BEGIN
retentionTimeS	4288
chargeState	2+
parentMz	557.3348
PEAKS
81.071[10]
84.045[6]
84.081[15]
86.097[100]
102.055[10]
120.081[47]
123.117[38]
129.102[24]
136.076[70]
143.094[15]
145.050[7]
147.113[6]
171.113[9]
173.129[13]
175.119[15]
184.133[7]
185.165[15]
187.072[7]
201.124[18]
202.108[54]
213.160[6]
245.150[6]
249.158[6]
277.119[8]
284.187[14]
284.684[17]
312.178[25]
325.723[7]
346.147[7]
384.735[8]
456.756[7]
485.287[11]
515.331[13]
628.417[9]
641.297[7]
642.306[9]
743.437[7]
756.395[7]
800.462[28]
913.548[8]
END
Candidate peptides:
1. LSIGDIAVVAR, probability 0.99
Mods: none
Formula: C49H88N14O15
Explained intensity: 30%
Bond coverage: 6 of 10
Protein: Glutathione S-transferase (GST, D8LK37)
Position in protein: 150-160
Taxon: Ectocarpus siliculosus
Observed mass: 1112.655 Da
Fragment annotation:
* 175.12 = y(1)
* 515.33 = y(5)
* 628.42 = y(6)
* 743.44 = y(7)
* 800.46 = y(8)
* 913.55 = y(9)
* 201.12 = b(2)
* 173.13 = a(2)
* 86.10 = imm(L/I)

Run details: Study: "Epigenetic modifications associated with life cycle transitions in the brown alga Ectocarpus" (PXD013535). The sample was obtained from Ectocarpus siliculosus. Sample conditions: strain: Ec32; material: histones from isolated nuclei; extract: acid-extracted histones, SDS-PAGE gel band, protease digest. Proteins were subjected to digestion with trypsin. Spectra were acquired by HCD fragmentation; the instrument was Q Exactive HF-X.